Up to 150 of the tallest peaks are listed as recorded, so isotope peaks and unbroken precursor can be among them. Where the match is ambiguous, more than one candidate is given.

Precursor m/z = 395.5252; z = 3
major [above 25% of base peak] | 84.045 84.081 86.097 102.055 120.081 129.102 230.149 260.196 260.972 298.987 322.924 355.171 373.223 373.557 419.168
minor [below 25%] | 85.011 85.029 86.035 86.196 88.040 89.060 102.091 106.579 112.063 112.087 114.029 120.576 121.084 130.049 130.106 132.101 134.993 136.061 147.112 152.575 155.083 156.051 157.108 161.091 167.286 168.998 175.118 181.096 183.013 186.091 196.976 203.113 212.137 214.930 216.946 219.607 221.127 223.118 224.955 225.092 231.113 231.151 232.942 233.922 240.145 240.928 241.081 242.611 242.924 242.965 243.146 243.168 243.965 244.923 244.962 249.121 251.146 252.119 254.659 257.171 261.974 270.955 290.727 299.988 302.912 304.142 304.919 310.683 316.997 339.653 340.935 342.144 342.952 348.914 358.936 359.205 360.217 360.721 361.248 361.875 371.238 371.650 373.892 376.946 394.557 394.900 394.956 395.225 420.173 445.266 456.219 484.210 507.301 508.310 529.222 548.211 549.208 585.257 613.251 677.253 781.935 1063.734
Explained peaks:
  102.06 immonium E
  120.08 immonium F
  84.05 immonium E-H2O
  355.17 b3-CH4SO
  84.08 immonium K-NH3
  419.17 b3
  86.10 immonium L/I
  260.20 y2
  548.21 b4
  240.15 b2-CH4SO
  484.21 b4-CH4SO
  112.09 immonium R-NH3
  508.31 y4
  304.14 b2
  88.04 immonium D
  243.17 y2-NH3
  677.25 b5
  613.25 b5-CH4SO
  420.17 b3 isotope
  132.10 y1
  152.58 b2^2
  121.08 immonium F isotope
  254.66 y4^2
Top candidate: RM[Oxidation]DEEFTKI (firm)
Monoisotopic mass: 1183.5543 Da
Mass error: -0.5 ppm
Matched intensity: 34%
Bond coverage: 6 of 8
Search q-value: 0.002
Precursor neutral mass: 1183.554 Da
Order taken from the database: R1-M2, F6-T7

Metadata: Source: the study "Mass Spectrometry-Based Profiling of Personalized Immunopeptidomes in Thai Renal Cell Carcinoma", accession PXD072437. Organism of origin: Homo sapiens. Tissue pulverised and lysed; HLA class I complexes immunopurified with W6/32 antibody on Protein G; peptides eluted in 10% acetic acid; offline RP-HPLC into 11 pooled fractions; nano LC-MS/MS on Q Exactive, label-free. The experiment did not involve protease digestion of the sample. Measurements were performed with Q Exactive HF as the instrument.